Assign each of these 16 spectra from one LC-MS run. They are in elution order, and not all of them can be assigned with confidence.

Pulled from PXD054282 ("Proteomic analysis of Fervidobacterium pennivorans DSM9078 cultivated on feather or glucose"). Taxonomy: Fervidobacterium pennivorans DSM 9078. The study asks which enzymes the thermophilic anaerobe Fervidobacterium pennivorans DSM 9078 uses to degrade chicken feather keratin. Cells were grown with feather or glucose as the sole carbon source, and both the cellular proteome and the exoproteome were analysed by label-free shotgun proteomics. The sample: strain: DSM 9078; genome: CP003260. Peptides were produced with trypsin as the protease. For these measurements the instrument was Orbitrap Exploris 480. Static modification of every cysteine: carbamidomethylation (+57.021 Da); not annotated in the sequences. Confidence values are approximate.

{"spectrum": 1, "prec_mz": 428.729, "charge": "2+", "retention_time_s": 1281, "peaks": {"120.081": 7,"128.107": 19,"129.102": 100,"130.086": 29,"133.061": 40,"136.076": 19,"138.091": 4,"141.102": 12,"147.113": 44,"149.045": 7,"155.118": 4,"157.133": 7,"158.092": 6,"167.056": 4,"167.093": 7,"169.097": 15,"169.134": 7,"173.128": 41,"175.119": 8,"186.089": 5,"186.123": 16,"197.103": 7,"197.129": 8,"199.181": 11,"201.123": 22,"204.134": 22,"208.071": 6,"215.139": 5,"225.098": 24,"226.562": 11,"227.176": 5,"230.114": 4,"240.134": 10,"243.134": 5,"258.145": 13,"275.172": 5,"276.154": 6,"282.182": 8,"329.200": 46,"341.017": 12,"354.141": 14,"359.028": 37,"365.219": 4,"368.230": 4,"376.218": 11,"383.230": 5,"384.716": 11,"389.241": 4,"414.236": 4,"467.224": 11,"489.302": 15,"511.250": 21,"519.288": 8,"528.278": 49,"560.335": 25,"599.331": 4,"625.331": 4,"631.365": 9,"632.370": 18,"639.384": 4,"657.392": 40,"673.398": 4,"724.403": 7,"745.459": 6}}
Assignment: KLGDNPVN
How sure: 0.70
Peak assignments:
mz,ion
528.278,b5+
133.061,y1+
511.250,b5-NH3+
282.182,b3-NH3+
724.403,b7+
414.236,b4+
625.331,b6+

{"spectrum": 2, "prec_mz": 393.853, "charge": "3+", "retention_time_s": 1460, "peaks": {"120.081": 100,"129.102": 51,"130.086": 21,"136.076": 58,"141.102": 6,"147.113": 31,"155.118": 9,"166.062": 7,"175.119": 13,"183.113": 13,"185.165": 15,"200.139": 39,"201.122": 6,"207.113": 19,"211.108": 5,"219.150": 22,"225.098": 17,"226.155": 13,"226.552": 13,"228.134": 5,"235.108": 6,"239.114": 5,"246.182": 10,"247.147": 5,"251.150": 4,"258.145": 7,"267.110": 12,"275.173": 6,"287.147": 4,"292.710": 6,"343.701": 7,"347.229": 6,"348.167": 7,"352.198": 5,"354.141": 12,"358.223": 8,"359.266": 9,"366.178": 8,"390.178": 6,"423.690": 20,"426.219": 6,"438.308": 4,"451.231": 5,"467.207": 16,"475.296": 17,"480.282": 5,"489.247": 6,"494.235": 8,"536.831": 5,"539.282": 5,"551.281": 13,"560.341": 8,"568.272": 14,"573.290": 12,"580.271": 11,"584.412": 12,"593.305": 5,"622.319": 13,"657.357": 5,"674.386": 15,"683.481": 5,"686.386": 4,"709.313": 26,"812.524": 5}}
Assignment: FVSHEEFER
How sure: 0.95
Peak assignments:
mz,ion
120.081,imm F
709.313,y5+
219.150,a2+
423.690,y6++
467.207,y7++
175.119,y1+
354.141,internal SHE
580.271,y4+
247.147,b2+
451.231,y3+

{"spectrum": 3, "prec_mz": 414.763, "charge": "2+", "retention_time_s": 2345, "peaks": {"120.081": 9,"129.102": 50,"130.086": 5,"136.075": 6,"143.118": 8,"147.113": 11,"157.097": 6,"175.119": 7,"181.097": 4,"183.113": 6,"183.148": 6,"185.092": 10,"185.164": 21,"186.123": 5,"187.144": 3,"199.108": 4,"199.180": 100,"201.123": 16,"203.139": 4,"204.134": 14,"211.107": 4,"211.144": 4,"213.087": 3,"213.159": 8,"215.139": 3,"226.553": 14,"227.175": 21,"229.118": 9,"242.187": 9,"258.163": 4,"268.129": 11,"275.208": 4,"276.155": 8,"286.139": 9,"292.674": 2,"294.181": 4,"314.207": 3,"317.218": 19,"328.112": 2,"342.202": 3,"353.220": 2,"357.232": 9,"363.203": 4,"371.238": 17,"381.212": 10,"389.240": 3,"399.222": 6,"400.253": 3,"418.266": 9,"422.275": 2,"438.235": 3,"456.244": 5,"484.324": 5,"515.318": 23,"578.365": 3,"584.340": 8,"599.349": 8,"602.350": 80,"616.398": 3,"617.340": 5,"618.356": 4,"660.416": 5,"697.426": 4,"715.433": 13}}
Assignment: LISPTLGK
How sure: 0.99
Peak assignments:
mz,ion
199.180,a2+
602.350,y6+
129.102,y1-H2O+
515.318,y5+
227.175,b2+
317.218,y3+
201.123,y4-NH3++
204.134,y2+
715.433,y7+
147.113,y1+
268.129,internal SPT-H2O
185.092,internal SP
286.139,internal SPT
418.266,y4+
584.340,y6-H2O+
157.097,internal SP-CO
399.222,internal ISPT
186.123,y2-H2O+
130.086,y1-NH3+
181.097,internal PT-H2O
258.163,y5++
199.108,internal PT
697.426,y7-H2O+
400.253,y4-H2O+
314.207,b3+
187.144,internal TL-CO
215.139,internal TL
292.674,y6-H2O++

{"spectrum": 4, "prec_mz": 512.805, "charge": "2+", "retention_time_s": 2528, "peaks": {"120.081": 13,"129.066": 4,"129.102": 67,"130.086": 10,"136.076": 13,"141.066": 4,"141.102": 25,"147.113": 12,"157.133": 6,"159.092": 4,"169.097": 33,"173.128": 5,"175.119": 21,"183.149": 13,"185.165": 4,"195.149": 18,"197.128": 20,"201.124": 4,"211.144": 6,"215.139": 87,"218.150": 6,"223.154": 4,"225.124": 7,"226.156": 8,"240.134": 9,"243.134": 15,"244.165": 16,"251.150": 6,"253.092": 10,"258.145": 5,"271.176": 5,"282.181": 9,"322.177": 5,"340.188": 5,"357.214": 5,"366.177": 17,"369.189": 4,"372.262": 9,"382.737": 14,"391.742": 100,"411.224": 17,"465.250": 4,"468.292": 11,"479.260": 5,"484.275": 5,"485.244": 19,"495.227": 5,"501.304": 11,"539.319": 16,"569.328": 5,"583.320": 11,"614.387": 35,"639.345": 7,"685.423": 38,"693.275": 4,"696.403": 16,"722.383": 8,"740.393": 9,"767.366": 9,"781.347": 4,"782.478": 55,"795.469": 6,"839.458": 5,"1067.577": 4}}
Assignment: ELPALEKPK
How sure: 0.99
Peak assignments:
mz,ion
391.742,y7++
215.139,a2+
129.102,y1-H2O+
782.478,y7+
685.423,y6+
614.387,y5+
169.097,internal PA
141.102,internal PA-CO
411.224,b4+
244.165,y2+
539.319,internal PALEK
243.134,b2+
382.737,y7-H2O++
183.149,internal LP-CO
147.113,y1+
501.304,y4+
130.086,y1-NH3+
282.181,internal LPA
372.262,y3+
240.134,internal EK-H2O
226.156,y2-H2O+
225.124,b2-H2O+
211.144,internal LP
340.188,b3+
258.145,internal EK
322.177,b3-H2O+
484.275,y4-NH3+

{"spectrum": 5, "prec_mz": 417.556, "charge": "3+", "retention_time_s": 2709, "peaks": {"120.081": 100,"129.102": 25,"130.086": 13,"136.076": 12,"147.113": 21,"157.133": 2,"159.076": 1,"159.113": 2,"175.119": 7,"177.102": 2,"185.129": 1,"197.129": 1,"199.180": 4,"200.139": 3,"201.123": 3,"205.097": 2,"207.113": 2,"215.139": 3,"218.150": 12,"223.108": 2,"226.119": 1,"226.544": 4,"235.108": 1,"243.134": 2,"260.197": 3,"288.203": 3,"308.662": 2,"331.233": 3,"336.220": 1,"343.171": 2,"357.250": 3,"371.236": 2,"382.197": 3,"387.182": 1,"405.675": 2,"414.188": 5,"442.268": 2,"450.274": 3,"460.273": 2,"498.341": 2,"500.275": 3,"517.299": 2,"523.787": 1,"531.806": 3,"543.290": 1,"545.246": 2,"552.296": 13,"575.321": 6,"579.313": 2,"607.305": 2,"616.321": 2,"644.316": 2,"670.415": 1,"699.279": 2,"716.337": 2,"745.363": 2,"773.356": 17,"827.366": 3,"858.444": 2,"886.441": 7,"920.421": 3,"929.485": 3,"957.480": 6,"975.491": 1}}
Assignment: FGERW(ox)VEIAK
How sure: 0.70
Peak assignments:
mz,ion
120.081,imm F
129.102,y1-H2O+
147.113,y1+
552.296,y9++
130.086,y1-NH3+
218.150,y2+
201.123,y2-NH3+
200.139,y2-H2O+
215.139,internal EI-CO
331.233,y3+
920.421,b7+
177.102,a2+
157.133,internal IA-CO
460.273,y4+
545.246,internal GERW(ox)
205.097,b2+
442.268,y4-H2O+
243.134,internal EI
343.171,internal GER
543.290,y9-H2O++
523.787,y8++
185.129,internal IA

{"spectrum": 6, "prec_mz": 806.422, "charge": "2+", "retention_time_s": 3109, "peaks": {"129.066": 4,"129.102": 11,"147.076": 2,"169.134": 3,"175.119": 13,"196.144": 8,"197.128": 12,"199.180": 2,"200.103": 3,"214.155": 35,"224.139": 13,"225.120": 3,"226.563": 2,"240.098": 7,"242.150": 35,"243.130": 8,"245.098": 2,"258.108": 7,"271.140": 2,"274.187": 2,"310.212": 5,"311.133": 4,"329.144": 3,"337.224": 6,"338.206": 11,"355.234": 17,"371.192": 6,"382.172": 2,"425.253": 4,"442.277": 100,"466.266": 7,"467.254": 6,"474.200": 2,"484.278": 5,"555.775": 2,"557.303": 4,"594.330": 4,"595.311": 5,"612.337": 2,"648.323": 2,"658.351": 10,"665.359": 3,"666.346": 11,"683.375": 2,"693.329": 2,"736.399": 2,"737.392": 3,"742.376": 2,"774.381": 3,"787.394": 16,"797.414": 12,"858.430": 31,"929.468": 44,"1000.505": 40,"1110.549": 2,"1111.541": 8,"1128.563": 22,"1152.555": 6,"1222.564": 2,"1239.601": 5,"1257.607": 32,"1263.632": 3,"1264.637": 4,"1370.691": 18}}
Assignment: QLIEQAAAETDPAVR
How sure: 0.99
Peak assignments:
mz,ion
442.277,y4+
929.468,y9+
1000.505,y10+
214.155,a2+
242.150,b2+
1257.607,y12+
858.430,y8+
1128.563,y11+
1370.691,y13+
355.234,b3+
787.394,y7+
224.139,b2-H2O+
175.119,y1+
797.414,precursor-H2O++
666.346,b6-NH3+
338.206,b3-NH3+
658.351,y6+
1111.541,y11-NH3+
240.098,internal EQ-H2O
258.108,internal EQ
466.266,b4-H2O+
467.254,b4-NH3+
371.192,internal IEQ
1152.555,b11-H2O+
337.224,b3-H2O+
484.278,b4+
595.311,b5-NH3+
1239.601,y12-H2O+
425.253,y4-NH3+
311.133,internal EQA-H2O
594.330,b5-H2O+
557.303,y5+
665.359,b6-H2O+
200.103,internal QA
225.120,b2-NH3+
329.144,internal EQA
736.399,b7-H2O+
271.140,internal QAA
555.775,y11-H2O++
683.375,b6+
612.337,b5+
1110.549,y11-H2O+
274.187,y2+

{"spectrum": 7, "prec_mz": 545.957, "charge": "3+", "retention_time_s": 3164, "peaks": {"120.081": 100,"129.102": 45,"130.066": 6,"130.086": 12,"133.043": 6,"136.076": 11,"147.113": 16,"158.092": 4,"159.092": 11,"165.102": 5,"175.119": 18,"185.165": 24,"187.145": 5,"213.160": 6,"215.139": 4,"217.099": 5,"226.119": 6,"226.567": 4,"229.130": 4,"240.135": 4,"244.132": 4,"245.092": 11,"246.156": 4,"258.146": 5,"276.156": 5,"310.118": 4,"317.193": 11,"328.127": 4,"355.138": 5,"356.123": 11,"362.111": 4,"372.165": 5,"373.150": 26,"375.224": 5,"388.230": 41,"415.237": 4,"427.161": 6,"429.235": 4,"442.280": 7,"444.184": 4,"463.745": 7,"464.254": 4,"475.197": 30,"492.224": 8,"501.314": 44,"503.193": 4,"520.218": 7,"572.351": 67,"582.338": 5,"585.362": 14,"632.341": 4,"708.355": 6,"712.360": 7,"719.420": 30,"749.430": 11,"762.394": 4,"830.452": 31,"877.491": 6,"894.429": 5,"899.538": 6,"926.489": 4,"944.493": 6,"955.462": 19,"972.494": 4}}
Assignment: IVCSNYWKPIVEK
How sure: 0.98
Peak assignments:
mz,ion
129.102,y1-H2O+
185.165,a2+
147.113,y1+
585.362,y5+
130.086,y1-NH3+
136.076,imm Y
159.092,imm W
712.360,y11++
899.538,y7+
133.043,imm C(cam)
213.160,b2+
375.224,y3+
258.146,y2-H2O+
276.156,y2+
632.341,y10++

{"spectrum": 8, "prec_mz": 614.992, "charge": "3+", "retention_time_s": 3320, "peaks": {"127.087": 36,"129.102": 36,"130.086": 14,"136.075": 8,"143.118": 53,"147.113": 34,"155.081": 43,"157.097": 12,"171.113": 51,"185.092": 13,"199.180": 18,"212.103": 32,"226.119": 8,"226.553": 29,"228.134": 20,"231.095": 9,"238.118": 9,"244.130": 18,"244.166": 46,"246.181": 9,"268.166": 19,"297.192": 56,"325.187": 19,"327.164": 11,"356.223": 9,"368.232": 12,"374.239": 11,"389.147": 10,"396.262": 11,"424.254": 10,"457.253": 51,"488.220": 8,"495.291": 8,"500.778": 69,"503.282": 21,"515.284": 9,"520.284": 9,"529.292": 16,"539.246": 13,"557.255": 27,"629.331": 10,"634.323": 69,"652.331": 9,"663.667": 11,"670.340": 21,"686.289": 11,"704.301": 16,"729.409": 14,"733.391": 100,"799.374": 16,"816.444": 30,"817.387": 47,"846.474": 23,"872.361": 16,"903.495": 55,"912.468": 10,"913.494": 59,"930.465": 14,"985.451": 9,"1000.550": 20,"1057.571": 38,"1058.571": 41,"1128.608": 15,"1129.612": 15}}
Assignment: GMNKDGTLIPSAATEIPK
How sure: 0.90
Peak assignments:
mz,ion
913.494,y9+
457.253,y9++
817.387,b8+
244.166,y2+
129.102,y1-H2O+
147.113,y1+
816.444,y8+
557.255,internal PSAATE
670.340,b14-H2O++
244.130,internal AAT
799.374,b8-H2O+
704.301,b7+
729.409,y7+
130.086,y1-NH3+
930.465,b9+
686.289,b7-H2O+
327.164,internal PSAA
912.468,b9-H2O+
226.119,internal AAT-H2O

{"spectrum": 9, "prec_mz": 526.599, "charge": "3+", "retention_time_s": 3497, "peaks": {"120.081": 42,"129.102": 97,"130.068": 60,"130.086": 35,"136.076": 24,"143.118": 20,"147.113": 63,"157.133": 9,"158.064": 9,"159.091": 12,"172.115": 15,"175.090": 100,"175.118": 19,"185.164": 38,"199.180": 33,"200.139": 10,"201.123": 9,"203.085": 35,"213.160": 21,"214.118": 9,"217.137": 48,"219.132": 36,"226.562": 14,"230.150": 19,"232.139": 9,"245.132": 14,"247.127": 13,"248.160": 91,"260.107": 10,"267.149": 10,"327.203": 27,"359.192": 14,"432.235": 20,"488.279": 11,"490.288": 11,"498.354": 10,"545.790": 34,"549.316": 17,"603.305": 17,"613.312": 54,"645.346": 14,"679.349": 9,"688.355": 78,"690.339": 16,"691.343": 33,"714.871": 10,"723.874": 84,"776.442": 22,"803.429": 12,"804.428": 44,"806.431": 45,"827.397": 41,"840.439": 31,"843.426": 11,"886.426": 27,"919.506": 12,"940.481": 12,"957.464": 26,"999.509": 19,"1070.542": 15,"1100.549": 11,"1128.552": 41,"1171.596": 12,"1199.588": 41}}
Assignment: MAGLDDRLSELETK
How sure: 0.99
Peak assignments:
mz,ion
175.090,a2+
129.102,y1-H2O+
248.160,y2+
723.874,y13++
688.355,y12++
147.113,y1+
130.086,y1-NH3+
203.085,b2+
545.790,y9++
230.150,y2-H2O+
603.305,y10++
359.192,y3-H2O+
488.279,y8++
490.288,y4+
260.107,b3+
714.871,y13-H2O++
679.349,y12-H2O++

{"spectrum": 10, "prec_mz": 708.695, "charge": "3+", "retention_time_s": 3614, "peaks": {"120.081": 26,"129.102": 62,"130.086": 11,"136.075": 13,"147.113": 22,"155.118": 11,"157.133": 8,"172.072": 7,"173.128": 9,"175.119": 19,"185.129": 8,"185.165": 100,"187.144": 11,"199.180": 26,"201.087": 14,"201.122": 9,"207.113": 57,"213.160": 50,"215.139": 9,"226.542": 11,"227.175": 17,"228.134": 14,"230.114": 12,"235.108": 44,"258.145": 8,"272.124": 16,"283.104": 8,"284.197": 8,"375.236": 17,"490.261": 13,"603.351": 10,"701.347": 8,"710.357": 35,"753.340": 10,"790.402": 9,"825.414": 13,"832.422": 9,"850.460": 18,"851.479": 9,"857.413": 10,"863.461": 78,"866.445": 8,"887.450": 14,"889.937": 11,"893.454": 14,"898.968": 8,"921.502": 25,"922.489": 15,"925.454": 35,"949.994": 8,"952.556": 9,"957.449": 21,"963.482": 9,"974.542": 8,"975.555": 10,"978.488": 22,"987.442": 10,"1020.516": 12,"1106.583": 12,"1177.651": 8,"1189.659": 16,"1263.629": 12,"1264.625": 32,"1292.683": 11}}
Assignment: SFVQGNAGAGTNVAAEFEKVK
How sure: 0.85
Peak assignments:
mz,ion
129.102,y1-H2O+
207.113,a2+
235.108,b2+
120.081,imm F
921.502,y8+
147.113,y1+
850.460,y7+
1292.683,y12+
130.086,y1-NH3+

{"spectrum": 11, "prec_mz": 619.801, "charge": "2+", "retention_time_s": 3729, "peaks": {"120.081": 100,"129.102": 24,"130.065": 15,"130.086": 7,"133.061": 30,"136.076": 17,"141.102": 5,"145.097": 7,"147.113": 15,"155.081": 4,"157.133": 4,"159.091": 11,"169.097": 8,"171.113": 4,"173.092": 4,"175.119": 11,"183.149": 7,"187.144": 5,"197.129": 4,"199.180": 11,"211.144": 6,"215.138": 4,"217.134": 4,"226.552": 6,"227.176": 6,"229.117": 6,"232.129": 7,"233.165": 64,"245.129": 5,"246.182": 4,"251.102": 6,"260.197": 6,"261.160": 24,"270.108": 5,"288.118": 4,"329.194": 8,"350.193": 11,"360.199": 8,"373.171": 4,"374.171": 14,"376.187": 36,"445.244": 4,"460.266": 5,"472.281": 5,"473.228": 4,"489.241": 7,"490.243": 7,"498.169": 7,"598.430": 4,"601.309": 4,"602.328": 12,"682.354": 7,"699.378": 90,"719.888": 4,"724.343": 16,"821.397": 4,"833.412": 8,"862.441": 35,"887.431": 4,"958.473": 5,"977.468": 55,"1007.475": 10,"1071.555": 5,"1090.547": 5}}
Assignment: ILMNHDPWVN
How sure: 0.55
Peak assignments:
mz,ion
133.061,y1+
724.343,b6+
159.091,imm W
199.180,a2+
1007.475,b8+
232.129,y2+
227.176,b2+
821.397,b7+

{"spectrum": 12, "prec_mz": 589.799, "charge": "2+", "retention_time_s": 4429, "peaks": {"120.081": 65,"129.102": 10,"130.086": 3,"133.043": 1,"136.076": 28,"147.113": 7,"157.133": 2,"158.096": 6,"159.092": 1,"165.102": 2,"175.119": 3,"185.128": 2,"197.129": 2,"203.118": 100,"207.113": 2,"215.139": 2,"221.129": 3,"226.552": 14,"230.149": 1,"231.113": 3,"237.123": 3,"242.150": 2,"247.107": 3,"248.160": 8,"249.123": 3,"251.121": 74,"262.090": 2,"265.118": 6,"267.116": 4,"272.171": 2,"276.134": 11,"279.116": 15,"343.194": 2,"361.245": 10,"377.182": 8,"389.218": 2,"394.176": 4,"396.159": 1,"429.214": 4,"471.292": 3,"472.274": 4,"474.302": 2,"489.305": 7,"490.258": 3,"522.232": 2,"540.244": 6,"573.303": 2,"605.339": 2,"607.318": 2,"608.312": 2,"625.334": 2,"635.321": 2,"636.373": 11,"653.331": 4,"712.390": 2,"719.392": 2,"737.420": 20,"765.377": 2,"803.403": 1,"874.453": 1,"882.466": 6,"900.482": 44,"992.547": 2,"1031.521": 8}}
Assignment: FMYTFQLTK
How sure: 0.99
Peak assignments:
mz,ion
251.121,a2+
120.081,imm F
900.482,y7+
136.076,imm Y
737.420,y6+
279.116,b2+
636.373,y5+
276.134,internal FQ
129.102,y1-H2O+
361.245,y3+
248.160,y2+
377.182,internal TFQ
1031.521,y8+
489.305,y4+
147.113,y1+
540.244,internal YTFQ
882.466,y7-H2O+
265.118,internal YT
472.274,y4-NH3+
471.292,y4-H2O+
130.086,y1-NH3+
221.129,internal TF-CO
231.113,internal TF-H2O
249.123,internal TF
237.123,internal YT-CO
247.107,internal YT-H2O
215.139,internal LT
242.150,internal QL
197.129,internal LT-H2O
389.218,internal FQL
230.149,y2-H2O+
396.159,internal MYT

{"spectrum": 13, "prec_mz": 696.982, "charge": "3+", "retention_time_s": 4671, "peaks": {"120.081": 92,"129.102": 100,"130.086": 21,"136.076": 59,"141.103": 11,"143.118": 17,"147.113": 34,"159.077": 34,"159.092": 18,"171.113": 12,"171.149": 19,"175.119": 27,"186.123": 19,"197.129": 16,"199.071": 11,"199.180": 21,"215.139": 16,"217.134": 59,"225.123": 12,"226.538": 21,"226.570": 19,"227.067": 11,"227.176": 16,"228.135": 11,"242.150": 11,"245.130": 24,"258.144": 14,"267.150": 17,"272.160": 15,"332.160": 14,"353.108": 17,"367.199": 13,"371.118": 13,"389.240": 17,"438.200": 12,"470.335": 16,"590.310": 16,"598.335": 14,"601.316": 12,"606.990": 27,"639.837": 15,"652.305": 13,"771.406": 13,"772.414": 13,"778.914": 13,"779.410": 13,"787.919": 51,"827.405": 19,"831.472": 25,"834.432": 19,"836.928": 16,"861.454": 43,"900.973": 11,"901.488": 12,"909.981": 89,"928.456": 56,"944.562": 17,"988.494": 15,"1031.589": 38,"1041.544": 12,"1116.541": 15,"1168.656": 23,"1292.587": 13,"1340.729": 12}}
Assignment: EDGSLFFDENYEFKYGK isolated at M+1
How sure: 0.80
Peak assignments:
mz,ion
129.102,y1-H2O+
120.081,imm F
136.076,imm Y
147.113,y1+
130.086,y1-NH3+
186.123,y2-H2O+
772.414,y6+ isotope
771.406,y6+
367.199,y3+
1292.587,y10+
371.118,b4-H2O+
227.067,b2-H2O+

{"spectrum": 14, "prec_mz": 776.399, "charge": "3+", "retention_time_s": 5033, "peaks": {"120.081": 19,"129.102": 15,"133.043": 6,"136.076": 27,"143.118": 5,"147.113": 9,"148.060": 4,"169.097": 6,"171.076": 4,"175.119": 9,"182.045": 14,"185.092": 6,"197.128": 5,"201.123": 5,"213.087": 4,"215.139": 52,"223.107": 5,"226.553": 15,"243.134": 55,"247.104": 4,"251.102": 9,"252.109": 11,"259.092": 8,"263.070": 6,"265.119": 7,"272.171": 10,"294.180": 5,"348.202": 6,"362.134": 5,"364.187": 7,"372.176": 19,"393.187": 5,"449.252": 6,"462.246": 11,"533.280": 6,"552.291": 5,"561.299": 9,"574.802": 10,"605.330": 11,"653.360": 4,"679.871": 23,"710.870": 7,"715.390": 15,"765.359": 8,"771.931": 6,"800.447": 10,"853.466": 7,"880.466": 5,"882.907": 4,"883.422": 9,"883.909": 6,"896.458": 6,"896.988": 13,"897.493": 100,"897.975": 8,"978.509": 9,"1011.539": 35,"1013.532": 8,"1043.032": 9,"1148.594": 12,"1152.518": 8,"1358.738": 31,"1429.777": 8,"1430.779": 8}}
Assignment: LEEYSYLAPLHNPPNIMGIR
How sure: 0.99
Peak assignments:
mz,ion
897.493,y8+
243.134,b2+
215.139,a2+
1011.539,y9+
1358.738,y12+
136.076,imm Y
679.871,y12++
372.176,b3+
715.390,y13++
896.988,y16++
1148.594,y10+
252.109,internal HN
462.246,internal PLHN
574.802,y10++
800.447,y7+
978.509,y17++
251.102,internal YS
1043.032,y18++
175.119,y1+
1430.779,y13+ isotope
1429.777,y13+
259.092,internal EE
853.466,y15++
364.187,internal SYL
771.931,y14++
169.097,internal AP
449.252,y8++
348.202,internal PLH
880.466,y8-NH3+
223.107,internal YS-CO

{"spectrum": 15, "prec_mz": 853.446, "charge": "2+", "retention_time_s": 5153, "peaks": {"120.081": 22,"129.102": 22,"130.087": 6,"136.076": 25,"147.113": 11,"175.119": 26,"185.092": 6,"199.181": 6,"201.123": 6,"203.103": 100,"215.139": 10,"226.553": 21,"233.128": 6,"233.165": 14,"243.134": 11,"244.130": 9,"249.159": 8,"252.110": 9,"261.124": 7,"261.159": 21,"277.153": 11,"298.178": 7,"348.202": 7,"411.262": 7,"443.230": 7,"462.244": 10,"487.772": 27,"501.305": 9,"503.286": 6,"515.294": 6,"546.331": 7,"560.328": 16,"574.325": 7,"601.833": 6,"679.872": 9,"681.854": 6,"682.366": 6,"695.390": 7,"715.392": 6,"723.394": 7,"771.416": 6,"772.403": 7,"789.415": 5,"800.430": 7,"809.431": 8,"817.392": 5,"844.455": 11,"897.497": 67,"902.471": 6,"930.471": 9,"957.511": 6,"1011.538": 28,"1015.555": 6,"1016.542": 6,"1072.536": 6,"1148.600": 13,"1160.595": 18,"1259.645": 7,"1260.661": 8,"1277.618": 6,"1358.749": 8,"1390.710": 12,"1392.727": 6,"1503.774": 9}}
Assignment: YPSLLGMNKDGTLIPS
How sure: 0.75
Peak assignments:
mz,ion
203.103,y2+
136.076,imm Y
1390.710,b13+
844.455,precursor-H2O++
1503.774,b14+
679.872,y13++
1358.749,y13+
574.325,b5+
723.394,y14++
443.230,b4-H2O+
411.262,y4-H2O+
261.124,b2+
546.331,a5+
298.178,y3-H2O+
233.128,a2+
185.092,y2-H2O+
1277.618,b12+

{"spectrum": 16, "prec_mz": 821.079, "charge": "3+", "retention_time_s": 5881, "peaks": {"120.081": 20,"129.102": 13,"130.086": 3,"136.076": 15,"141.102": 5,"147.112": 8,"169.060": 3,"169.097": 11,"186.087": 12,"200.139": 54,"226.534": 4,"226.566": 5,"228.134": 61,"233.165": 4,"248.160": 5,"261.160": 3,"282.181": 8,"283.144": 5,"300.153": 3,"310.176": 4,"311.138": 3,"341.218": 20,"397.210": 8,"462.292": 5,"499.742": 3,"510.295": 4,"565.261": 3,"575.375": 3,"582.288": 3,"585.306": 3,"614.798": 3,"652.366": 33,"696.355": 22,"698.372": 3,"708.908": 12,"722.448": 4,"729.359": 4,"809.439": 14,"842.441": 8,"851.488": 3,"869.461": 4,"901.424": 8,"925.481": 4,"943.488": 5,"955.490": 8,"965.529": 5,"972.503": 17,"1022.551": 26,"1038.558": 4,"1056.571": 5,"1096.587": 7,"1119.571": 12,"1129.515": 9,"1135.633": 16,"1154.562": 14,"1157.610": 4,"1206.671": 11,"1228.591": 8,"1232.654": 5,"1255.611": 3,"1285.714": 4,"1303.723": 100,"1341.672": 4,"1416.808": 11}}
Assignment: ANLDTEKEPMVLFYLGEISYK isolated at M+1
How sure: 0.90
Peak assignments:
mz,ion
696.355,y6+
120.081,imm F
972.503,y8+
136.076,imm Y
809.439,y7+
129.102,y1-H2O+
1119.571,y9+
186.087,b2+
1129.515,b10+
1228.591,b11+
397.210,y3+
901.424,b8+
147.112,y1+
1232.654,y10+
510.295,y4+
1341.672,b12+
310.176,y2+
565.261,b10++
614.798,b11++
499.742,b9++
300.153,internal LGE
130.086,y1-NH3+
169.060,b2-NH3+